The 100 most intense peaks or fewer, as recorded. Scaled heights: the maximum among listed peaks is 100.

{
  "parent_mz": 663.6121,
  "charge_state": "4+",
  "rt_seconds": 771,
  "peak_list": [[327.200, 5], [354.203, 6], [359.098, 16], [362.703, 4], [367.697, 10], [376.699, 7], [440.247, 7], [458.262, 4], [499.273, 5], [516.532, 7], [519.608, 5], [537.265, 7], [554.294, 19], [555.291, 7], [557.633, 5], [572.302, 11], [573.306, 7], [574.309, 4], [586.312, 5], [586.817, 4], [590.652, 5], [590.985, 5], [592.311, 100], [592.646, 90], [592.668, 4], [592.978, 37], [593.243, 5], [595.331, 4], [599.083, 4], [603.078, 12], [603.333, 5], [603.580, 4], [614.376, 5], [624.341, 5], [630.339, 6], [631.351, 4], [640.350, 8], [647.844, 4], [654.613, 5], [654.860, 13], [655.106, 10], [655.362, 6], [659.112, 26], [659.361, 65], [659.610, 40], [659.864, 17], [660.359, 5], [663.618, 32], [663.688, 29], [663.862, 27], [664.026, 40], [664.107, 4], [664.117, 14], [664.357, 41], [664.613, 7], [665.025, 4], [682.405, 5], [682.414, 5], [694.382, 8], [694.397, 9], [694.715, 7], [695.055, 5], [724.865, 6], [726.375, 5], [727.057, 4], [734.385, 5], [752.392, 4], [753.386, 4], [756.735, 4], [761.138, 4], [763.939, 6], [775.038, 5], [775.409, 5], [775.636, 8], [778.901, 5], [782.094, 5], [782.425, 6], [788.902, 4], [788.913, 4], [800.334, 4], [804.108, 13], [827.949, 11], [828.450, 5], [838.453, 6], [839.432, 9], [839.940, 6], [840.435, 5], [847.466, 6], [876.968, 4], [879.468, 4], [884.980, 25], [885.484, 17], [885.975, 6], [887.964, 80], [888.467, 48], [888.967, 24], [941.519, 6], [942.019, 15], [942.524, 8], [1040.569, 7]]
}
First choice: ELKSNPTLNEYHTRAKTHLKTLG [fairly high, 90%]
Backbone bonds with an ion: 7 of 22 | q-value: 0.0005 | Neutral mass: 2650.419 Da | Order not fixed by the main ion series: K3-S4, P6-T7, E10-G23
Fragment annotation:
* 827.949 = y14^2+
* 884.980 = y15^2+ +N
* 941.519 = y16^2+ +L
* 1040.569 = y18^2+ +PT
* 603.078 = y21^4+ +KSN
* 631.351 = y22^4+ +L
* 458.262 = b4
* 572.302 = b5 +N
* 499.273 = b9^2+
* 354.203 = b3-NH3
* 440.247 = b4-H2O
* 554.294 = b5-H2O
* 752.392 = b7-H2O
* 753.386 = b7-NH3
* 376.699 = b7-H2O^2+
* 659.112 = parent-H2O^4+
* 659.361 = parent-NH3^4+
* 573.306 = b5 iso1
* 574.309 = b5 iso2
* 603.333 = y21^4+ iso1
* 603.580 = y21^4+ iso2
* 659.610 = parent-NH3^4+ iso1
* 659.864 = parent-NH3^4+ iso2
* 828.450 = y14^2+ iso1
* 885.484 = y15^2+ iso1

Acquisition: The sample comes from Mus musculus. Digestion protocol: none (no protease). The mass spectrometer used for acquisition was timsTOF HT.